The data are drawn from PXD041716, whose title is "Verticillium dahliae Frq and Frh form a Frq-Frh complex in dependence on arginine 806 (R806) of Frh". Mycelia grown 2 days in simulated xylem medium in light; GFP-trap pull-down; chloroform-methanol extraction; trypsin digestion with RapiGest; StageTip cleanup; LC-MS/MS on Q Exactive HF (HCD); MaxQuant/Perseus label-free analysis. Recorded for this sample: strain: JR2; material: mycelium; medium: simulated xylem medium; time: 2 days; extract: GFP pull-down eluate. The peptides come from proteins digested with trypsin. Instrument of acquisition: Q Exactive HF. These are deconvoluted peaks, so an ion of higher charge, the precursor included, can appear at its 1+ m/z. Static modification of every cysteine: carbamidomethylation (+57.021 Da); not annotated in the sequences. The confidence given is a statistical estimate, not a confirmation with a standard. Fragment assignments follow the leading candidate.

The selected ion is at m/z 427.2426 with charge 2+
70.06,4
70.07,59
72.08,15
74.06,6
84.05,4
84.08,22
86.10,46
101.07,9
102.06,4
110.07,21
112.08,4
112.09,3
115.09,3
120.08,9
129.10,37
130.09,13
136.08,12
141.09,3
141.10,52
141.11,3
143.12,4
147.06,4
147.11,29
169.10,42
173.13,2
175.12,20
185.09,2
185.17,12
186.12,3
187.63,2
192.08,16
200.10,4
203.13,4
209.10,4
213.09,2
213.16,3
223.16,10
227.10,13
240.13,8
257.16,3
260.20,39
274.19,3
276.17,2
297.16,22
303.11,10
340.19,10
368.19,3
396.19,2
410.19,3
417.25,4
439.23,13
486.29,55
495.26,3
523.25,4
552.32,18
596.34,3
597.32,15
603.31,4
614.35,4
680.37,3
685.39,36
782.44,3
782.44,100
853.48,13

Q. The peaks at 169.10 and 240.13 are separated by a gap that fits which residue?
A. The gap is 71.03, which matches alanine (A), residue mass 71.04.

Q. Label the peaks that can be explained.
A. 70.07 immonium P, 84.05 immonium E-H2O, 84.08 immonium K-NH3, 86.10 immonium L/I, 101.07 immonium Q, 102.06 immonium E, 129.10 y1-H2O, 130.09 y1-NH3, 141.10 a2, 147.11 y1, 169.10 b2, 200.10 int(AQ), 227.10 int(PE), 240.13 b3, 260.20 y2, 297.16 int(PAQ), 340.19 int(PEL), 368.19 b4, 486.29 y4, 523.25 int(PAQPE), 596.34 y5-H2O, 597.32 y5-NH3, 614.35 y5, 685.39 y6, 782.44 y7, 853.48 precursor

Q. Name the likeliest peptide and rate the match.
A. APAQPELK (0.99)

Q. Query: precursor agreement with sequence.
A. Using the theoretical m/z of 427.2425, one obtains an error of +0.2 ppm.